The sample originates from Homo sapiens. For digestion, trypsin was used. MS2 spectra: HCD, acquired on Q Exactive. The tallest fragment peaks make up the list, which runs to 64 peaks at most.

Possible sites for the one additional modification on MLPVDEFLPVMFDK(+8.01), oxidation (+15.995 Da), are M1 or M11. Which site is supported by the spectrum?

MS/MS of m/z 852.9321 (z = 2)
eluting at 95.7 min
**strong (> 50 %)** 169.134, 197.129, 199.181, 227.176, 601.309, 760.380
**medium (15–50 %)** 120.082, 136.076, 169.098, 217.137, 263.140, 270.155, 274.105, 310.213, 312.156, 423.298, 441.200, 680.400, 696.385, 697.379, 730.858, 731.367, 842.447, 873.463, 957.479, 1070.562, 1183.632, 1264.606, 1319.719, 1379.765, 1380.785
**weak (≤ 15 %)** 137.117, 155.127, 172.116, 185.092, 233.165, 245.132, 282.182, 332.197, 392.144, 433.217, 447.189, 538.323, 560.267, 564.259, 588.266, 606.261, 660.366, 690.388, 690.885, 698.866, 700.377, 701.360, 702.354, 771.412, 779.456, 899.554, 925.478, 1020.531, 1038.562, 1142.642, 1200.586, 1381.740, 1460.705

M11 fits y6 at 760.380, y7 at 873.463 and y10 at 1264.606; the alternative, M1, fails to. The modification is located at M11, i.e. MLPVDEFLPVM(+15.99)FDK(+8.01).

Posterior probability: 0.99
Peak annotations:
- 120.082: imm(F)
- 137.117: y1-H2O
- 155.127: y1
- 217.137: a2
- 245.132: b2
- 270.155: y2
- 564.259: y4
- 696.385: y6-CH4SO
- 698.866: y12-CH4SO++
- 730.858: y12++
- 760.380: y6
- 873.463: y7
- 1020.531: y8
- 1264.606: y10